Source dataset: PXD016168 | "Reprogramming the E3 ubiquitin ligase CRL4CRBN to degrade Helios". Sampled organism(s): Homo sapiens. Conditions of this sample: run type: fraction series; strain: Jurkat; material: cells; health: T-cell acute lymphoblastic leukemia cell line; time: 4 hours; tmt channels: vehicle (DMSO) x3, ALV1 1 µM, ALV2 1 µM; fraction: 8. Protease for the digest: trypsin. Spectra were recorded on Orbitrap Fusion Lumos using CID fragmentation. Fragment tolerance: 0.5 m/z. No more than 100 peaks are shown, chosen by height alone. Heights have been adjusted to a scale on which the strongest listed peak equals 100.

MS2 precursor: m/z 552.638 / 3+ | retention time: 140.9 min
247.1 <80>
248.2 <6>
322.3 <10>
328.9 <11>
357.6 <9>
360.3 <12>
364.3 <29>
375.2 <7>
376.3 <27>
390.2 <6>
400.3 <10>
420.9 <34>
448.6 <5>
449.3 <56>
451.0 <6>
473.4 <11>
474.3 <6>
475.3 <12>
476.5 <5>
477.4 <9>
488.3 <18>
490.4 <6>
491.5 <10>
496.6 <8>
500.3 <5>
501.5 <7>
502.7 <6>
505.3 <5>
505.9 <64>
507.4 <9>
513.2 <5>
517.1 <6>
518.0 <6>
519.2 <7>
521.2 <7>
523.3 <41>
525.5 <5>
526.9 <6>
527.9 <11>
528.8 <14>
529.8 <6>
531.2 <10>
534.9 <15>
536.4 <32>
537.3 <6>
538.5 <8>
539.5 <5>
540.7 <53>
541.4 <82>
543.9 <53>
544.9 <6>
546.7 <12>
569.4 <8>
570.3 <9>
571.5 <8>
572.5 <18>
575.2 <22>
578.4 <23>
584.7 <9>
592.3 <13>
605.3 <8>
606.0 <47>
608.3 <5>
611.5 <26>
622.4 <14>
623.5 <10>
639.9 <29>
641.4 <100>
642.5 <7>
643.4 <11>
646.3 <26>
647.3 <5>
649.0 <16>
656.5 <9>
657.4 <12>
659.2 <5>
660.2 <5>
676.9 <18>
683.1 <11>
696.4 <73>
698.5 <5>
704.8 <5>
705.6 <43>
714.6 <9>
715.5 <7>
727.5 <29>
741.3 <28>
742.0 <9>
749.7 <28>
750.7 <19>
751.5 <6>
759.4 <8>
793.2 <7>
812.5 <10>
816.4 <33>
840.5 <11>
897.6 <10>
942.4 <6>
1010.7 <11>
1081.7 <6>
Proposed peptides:
- [TMT6plex]-AQVQALGLAEAQPM, fairly confident
Mods: a TMT 6/10/11-plex tag on the N-terminus | Calculated monoisotopic mass: 1654.8915 Da | Share of listed intensity explained: 46% | Cleavages seen: 9 of 13 | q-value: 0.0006 | Organism: Homo sapiens | Residues the ladder does not order: A1-Q4, P13-M14
What each peak is: 247.1 = y2, 375.2 = y3, 420.9 = b6++, 449.3 = b7++, 500.3 = a3, 505.9 = b8++, 541.4 = b9++, 546.7 = precursor-H2O+++, 575.2 = y5, 606.0 = b10++, 641.4 = b11++, 646.3 = y6, 647.3 = y6 iso1, 656.5 = b4, 696.4 = b12-H2O++, 705.6 = b12++, 727.5 = b5, 759.4 = y7, 812.5 = a6, 816.4 = y8, 840.5 = b6, 897.6 = b7, 1010.7 = b8, 1081.7 = b9